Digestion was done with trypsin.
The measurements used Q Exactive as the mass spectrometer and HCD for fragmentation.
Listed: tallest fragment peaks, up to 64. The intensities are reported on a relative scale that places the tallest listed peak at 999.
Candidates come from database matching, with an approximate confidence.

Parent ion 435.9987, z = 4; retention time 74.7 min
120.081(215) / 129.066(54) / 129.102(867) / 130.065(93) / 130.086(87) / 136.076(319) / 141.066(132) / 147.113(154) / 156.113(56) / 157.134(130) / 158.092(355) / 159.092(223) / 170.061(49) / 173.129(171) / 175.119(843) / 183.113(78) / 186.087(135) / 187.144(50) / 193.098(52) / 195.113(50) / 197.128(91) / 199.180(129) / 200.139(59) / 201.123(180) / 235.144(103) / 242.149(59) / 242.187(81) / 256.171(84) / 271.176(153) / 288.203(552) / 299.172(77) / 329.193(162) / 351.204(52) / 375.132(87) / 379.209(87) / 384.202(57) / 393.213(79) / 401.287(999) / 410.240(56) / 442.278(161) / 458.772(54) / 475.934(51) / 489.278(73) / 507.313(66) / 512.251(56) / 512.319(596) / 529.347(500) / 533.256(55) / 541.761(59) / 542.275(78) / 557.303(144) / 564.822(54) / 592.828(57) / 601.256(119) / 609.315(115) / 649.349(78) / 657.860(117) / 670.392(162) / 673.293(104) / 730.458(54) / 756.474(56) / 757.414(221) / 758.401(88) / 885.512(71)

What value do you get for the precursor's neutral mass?
M = (m/z − 1.00728) × 4 = 1739.966 Da.

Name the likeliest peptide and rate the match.
NALKWDKENIQILR 99%

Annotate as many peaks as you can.
| m/z | ion |
|---|---|
| 158.092 | a2 |
| 159.092 | immonium W |
| 175.119 | y1 |
| 186.087 | b2 |
| 242.149 | int IQ |
| 242.187 | int LK |
| 271.176 | a3 |
| 288.203 | y2 |
| 299.172 | b3 |
| 401.287 | y3 |
| 410.240 | b4-NH3 |
| 507.313 | y8++ |
| 512.319 | y4-NH3 |
| 529.347 | y4 |
| 541.761 | b9-NH3++ |
| 564.822 | y9++ |
| 649.349 | y10-NH3++ |
| 657.860 | y10++ |
| 756.474 | y6 |
| 885.512 | y7 |

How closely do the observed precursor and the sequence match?
Calc. m/z 435.9993, error -1.5 ppm.